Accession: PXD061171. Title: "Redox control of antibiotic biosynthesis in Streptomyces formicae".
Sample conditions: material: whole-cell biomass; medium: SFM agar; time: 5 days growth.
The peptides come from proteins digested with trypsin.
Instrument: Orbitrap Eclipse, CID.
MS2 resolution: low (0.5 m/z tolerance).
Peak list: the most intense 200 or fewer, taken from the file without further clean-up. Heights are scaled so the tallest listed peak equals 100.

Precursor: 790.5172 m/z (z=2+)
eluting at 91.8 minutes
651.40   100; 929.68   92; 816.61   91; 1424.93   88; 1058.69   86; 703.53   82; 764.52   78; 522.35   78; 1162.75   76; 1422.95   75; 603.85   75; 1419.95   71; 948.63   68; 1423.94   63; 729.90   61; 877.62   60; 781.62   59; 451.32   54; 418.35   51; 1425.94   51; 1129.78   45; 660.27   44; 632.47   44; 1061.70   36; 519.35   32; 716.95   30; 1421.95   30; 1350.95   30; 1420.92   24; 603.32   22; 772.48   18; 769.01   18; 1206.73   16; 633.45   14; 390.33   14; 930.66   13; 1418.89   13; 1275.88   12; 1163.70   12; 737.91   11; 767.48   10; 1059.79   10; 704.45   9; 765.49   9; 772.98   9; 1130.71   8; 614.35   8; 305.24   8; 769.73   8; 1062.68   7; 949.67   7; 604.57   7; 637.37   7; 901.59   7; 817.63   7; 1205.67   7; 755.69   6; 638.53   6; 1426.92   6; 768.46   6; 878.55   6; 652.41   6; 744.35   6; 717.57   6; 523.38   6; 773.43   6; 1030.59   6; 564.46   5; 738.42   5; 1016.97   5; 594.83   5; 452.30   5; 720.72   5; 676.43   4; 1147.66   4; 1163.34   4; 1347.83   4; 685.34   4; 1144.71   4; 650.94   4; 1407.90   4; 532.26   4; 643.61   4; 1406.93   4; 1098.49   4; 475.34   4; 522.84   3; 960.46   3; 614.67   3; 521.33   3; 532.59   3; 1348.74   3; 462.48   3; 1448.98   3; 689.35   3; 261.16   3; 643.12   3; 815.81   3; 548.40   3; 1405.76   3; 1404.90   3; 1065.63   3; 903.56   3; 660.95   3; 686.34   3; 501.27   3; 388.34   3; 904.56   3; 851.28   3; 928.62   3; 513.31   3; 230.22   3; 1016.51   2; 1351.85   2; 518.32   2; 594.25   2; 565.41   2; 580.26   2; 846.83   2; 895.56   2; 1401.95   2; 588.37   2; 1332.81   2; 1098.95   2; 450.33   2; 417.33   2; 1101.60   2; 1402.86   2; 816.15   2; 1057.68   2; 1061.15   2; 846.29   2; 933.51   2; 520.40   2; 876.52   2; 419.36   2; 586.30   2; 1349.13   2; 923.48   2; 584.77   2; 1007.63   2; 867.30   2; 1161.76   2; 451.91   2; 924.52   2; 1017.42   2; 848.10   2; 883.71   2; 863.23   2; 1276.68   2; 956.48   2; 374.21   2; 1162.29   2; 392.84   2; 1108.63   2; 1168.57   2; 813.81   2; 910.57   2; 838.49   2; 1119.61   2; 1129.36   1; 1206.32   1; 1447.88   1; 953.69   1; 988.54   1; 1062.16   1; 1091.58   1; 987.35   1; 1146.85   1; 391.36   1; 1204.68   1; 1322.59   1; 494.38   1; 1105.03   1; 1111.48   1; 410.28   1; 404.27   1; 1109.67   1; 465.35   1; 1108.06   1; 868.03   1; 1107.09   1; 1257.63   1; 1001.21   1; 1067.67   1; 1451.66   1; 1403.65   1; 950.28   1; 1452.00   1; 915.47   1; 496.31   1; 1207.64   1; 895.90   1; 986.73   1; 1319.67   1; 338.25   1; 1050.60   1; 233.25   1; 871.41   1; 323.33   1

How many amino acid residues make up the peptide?
9 residues.

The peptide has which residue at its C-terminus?
Lysine [K].

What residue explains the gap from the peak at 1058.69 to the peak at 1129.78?
It works out to 71.09, which fits alanine (A) (residue mass 71.04).

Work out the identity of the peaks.
651.40	y3
929.68	b6
816.61	b5
1058.69	b7
703.53	b4
764.52	y4
522.35	y2
1162.75	y8
948.63	y6
877.62	y5
781.62	precursor-H2O^2
451.32	y1
418.35	b1
1129.78	b8
632.47	b3
1061.70	y7
519.35	b2
390.33	a1
1059.79	b7+i
704.45	b4+i
765.49	y4+i
1130.71	b8+i
614.35	b3-H2O
949.67	y6+i
817.63	b5+i
878.55	y5+i
652.41	y3+i
1144.71	y8-H2O
520.40	b2+i
419.36	b1+i

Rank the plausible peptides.
[TMTpro]-LTLALIEAK[TMTpro] (prob. 99%)